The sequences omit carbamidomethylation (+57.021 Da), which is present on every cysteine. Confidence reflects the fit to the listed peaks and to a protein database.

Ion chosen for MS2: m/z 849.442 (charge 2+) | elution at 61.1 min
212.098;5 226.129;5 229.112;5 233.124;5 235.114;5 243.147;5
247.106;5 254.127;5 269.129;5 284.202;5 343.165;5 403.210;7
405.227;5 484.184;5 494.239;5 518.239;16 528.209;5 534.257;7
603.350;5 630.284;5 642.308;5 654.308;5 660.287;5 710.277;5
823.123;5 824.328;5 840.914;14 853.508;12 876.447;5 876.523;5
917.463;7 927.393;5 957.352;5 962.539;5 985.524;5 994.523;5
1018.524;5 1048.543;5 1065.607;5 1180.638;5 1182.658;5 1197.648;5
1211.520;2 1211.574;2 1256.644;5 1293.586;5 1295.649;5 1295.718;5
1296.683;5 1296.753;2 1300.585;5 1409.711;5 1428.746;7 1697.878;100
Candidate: RNPMGLIVALDDNNR (90%)
Calculated monoisotopic mass: 1696.8679 Da; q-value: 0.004; Observed mass: 1696.869 Da; Order not fixed by the main ion series: R1-L10, N14-R15
Annotation: 518.239 (y4), 840.914 (p-NH3++), 403.210 (y3), 254.127 (b2-NH3), 1065.607 (b10), 1180.638 (b11), 1295.649 (b12), 1409.711 (b13)

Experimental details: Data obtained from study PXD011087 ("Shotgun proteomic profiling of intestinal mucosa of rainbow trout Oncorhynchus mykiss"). The sample was obtained from Oncorhynchus mykiss. Sample conditions: material: posterior intestinal mucosa; treatment: Yersinia ruckeri biotype 2 (A7959-11) bath exposure; time: 3 days post exposure; extract: FASP tryptic digest. Enzymatic digestion was performed using trypsin. Instrument of acquisition: TripleTOF 5600.